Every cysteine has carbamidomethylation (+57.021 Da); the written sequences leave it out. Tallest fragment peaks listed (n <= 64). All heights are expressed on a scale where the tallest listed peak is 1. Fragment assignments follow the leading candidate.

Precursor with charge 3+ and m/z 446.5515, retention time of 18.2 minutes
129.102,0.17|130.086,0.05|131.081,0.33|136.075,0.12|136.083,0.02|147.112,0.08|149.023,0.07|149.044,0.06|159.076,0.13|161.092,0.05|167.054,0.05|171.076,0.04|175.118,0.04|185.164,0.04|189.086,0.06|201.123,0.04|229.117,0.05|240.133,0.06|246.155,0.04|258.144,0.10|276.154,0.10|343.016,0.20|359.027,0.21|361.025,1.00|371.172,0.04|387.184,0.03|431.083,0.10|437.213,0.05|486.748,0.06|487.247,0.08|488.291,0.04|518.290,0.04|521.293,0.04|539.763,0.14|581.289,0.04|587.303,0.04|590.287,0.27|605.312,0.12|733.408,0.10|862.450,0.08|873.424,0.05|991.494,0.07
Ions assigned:
147.112 → y1 +K
276.154 → y2 +E
605.312 → y5 +SLE
733.408 → y6 +K
862.450 → y7 +E
991.494 → y8 +E
539.763 → y9++ +S
590.287 → y10++ +T
159.076 → b2 +SA
129.102 → y1-H2O
130.086 → y1-NH3
258.144 → y2-H2O
387.184 → y3-H2O
587.303 → y5-H2O
487.247 → y8-H2O++
581.289 → y10-H2O++
131.081 → a2
161.092 → int(TS-CO)
171.076 → int(TS-H2O)
189.086 → int(TS)
201.123 → int(SL)
Assignment: SATSEEKSLEEK (99%)
Modifications: none | Calculated mass: 1336.6358 Da | Mass error: -2.3 ppm | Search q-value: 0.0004 | Protein's organism: Mus musculus

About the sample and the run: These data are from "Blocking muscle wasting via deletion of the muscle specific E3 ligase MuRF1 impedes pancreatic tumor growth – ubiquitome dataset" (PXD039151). organism=Mus musculus. Tibialis anterior muscles pooled per group (3-6 mice), proteins extracted and trypsin digested, diGly (K-ε-GG) peptides enriched with the PTMScan Ubiquitin Remnant Motif kit, LC-MS/MS on Orbitrap Fusion Lumos. Recorded for this sample: material: tibialis anterior muscle (pooled); extract: diGly (K-ε-GG) ubiquitin remnant peptide enrichment. The protease used was trypsin. Fragmentation: HCD; instrument: Orbitrap Fusion Lumos.